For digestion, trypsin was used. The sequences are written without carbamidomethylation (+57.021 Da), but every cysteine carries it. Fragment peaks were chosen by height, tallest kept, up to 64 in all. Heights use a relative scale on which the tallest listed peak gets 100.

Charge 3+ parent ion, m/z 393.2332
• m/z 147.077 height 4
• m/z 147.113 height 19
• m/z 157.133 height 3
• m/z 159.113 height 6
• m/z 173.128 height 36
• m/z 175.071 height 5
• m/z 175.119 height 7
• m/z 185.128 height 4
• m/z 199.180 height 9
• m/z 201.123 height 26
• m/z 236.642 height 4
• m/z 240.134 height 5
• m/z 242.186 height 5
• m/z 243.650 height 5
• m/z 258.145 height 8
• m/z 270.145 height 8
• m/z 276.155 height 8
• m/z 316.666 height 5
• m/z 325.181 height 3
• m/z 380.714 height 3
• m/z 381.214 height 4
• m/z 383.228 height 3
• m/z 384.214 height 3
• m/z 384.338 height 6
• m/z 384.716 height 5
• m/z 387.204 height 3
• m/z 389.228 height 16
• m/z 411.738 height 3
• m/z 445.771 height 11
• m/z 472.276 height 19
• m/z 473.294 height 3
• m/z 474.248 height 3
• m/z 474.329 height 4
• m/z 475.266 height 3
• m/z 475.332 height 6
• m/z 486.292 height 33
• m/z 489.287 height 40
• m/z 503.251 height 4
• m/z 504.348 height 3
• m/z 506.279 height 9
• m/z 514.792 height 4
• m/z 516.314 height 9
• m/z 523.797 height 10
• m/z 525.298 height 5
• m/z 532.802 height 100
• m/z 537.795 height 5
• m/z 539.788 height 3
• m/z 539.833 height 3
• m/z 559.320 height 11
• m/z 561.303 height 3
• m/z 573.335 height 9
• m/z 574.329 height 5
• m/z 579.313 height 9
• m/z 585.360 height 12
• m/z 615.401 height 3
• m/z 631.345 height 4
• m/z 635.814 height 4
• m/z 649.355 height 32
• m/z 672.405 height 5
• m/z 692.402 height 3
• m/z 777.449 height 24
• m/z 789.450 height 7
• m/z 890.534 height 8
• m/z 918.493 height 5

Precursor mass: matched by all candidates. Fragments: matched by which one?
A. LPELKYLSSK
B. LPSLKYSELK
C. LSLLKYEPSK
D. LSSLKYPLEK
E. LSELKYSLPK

Answer: D
Matches among the b and y ions: 2 for A, 5 for B, 4 for C, 15 for D and 4 for E.

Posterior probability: 0.99
Explained peaks: 147.113 [y1], 276.155 [y2], 486.292 [y4], 243.650 [y4^2+], 649.355 [y5], 325.181 [y5^2+], 777.449 [y6], 389.228 [y6^2+], 890.534 [y7], 445.771 [y7^2+], 489.287 [y8^2+], 532.802 [y9^2+], 201.123 [b2], 692.402 [b6], 789.450 [b7], 258.145 [y2-H2O], 631.345 [y5-H2O], 316.666 [y5-NH3^2+], 380.714 [y6-NH3^2+], 523.797 [y9-H2O^2+], 270.145 [b3-H2O], 383.228 [b4-H2O], 173.128 [a2], 147.077 [internal SS-CO], 175.071 [internal SS], 242.186 [internal LK], 503.251 [internal YPLE]